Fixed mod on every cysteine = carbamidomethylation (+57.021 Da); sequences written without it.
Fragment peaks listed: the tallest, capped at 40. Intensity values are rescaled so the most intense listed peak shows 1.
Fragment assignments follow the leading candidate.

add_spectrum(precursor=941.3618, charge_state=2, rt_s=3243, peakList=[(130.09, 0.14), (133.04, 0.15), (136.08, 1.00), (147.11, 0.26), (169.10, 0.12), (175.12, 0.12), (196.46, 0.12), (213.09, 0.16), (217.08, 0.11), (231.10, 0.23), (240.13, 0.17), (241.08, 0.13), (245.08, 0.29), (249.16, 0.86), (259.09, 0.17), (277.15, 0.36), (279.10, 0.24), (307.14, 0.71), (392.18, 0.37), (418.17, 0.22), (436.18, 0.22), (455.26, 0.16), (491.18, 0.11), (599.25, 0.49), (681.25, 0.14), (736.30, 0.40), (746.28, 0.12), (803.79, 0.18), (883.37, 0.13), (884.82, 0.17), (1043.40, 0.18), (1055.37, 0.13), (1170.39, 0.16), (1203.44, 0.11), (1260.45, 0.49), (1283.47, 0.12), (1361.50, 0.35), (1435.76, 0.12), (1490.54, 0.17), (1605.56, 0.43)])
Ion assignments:
m/z 136.08: imm Y
m/z 249.16: a2
m/z 307.14: y2
m/z 1260.45: y9
m/z 599.25: y4
m/z 1605.56: y12
m/z 736.30: y5
m/z 392.18: b3
m/z 277.15: b2
m/z 1361.50: y10
m/z 245.08: internal DE
m/z 147.11: y1
m/z 279.10: internal YD
m/z 231.10: internal ET
m/z 418.17: y3-18
m/z 436.18: y3
m/z 1043.40: y7
m/z 884.82: y13^2+
m/z 1490.54: y11
m/z 213.09: internal ET-18
m/z 133.04: imm C(cam)
m/z 681.25: y10^2+
m/z 130.09: y1-17
m/z 883.37: y6
m/z 1283.47: b10
m/z 217.08: internal DE-28
m/z 1203.44: y8
Ranking:
#1 IYDETGCCFHYECK | 99%
Mods: only the fixed ones; Chemical formula: C80H112N20O27S3; Calculated mass: 1880.7168 Da; Share of listed intensity explained: 82%; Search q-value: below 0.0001; Observed mass: 1880.709 Da

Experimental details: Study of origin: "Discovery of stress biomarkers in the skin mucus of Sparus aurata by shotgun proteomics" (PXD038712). The sample was sourced from Sparus aurata. Conditions of this sample: material: skin mucus; treatment: hypoxia. Proteins were cut into peptides with trypsin. Run on Q Exactive.